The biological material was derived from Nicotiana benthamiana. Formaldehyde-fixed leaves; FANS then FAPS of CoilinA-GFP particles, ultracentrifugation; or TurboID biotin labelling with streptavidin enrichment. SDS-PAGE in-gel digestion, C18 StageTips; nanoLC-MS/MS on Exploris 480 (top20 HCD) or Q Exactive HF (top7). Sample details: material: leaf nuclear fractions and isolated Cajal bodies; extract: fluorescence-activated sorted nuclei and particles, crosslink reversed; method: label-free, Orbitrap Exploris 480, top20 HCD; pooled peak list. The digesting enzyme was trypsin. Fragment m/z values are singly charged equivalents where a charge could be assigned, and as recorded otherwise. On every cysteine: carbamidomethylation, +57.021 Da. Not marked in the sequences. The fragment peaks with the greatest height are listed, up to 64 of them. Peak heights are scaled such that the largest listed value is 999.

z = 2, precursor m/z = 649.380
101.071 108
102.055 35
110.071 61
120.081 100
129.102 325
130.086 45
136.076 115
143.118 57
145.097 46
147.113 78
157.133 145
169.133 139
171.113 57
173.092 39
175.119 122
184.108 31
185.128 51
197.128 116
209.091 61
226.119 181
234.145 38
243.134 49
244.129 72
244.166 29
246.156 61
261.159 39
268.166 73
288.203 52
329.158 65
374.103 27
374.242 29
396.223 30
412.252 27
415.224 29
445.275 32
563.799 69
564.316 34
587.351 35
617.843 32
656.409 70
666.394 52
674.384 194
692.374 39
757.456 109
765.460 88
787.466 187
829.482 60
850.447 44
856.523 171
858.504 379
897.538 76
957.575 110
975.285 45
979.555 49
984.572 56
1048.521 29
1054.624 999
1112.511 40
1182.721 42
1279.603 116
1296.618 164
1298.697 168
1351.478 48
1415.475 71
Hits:
* DKPVALSIVQ[Deamidated]AR: 95%
Mods: deamidation on Q10
Matched intensity: 40%
Cleavages seen: 9 of 11
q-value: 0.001
Protein match: Photosystem I P700 chlorophyll a apoprotein A2 (psaB, Q3C1H9)
Location: 695-706
Matched peaks:
101.071 108 n/a
102.055 35 n/a
110.071 61 n/a
120.081 100 n/a
129.102 325 n/a
130.086 45 n/a
136.076 115 n/a
143.118 57 n/a
145.097 46 n/a
147.113 78 n/a
157.133 145 n/a
169.133 139 n/a
171.113 57 n/a
173.092 39 n/a
175.119 122 y1
184.108 31 n/a
185.128 51 n/a
197.128 116 n/a
209.091 61 n/a
226.119 181 b2-H2O
234.145 38 n/a
243.134 49 n/a
244.129 72 b2
244.166 29 n/a
246.156 61 y2
261.159 39 n/a
268.166 73 internal-PVA
288.203 52 n/a
329.158 65 n/a
374.103 27 n/a
374.242 29 n/a
396.223 30 n/a
412.252 27 n/a
415.224 29 n/a
445.275 32 n/a
563.799 69 n/a
564.316 34 n/a
587.351 35 y5
617.843 32 n/a
656.409 70 n/a
666.394 52 n/a
674.384 194 y6
692.374 39 n/a
757.456 109 n/a
765.460 88 n/a
787.466 187 y7
829.482 60 n/a
850.447 44 n/a
856.523 171 n/a
858.504 379 y8
897.538 76 n/a
957.575 110 y9
975.285 45 n/a
979.555 49 n/a
984.572 56 n/a
1048.521 29 n/a
1054.624 999 y10
1112.511 40 n/a
1182.721 42 y11
1279.603 116 n/a
1296.618 164 n/a
1298.697 168 n/a
1351.478 48 n/a
1415.475 71 n/a